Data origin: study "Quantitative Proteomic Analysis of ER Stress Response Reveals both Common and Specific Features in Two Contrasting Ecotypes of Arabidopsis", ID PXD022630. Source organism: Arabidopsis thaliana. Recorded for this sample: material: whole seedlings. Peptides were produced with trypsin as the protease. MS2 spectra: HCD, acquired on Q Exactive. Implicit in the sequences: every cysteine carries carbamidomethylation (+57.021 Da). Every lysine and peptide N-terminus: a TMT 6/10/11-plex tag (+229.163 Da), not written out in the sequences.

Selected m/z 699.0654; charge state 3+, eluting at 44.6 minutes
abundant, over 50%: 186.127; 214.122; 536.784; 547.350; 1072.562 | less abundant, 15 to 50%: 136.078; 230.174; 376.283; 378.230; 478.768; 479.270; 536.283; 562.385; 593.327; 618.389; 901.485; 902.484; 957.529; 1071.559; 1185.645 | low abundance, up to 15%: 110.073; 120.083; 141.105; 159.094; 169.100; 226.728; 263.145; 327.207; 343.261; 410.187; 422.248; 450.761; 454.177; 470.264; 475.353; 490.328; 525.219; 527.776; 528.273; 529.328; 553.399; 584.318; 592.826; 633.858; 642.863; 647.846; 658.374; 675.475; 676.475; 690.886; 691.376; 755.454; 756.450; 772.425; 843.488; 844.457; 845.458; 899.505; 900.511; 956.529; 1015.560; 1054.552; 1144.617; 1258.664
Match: ELGEWGLENYLSVK (prob. 0.90)
Modifications: only the fixed ones; Error: +16.2 ppm; Intensity explained: 18%; Backbone bonds with an ion: 8 of 13; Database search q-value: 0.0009; Protein match: Aminoaldehyde dehydrogenase ALDH10A9, peroxisomal (ALDH10A9, Q9STS1); Residues: 470-483; Protein's organism: Arabidopsis thaliana; Precursor neutral mass: 2094.174 Da
Identified fragments: y1 +K 376.283, y2 +V 475.353, y3 +S 562.385, y4 +L 675.475, b3 +ELG 529.328, b4 +E 658.374, b5 +W 844.457, b6 +G 901.485, imm(Y) 136.078, imm(W) 159.094, intact tag 230.174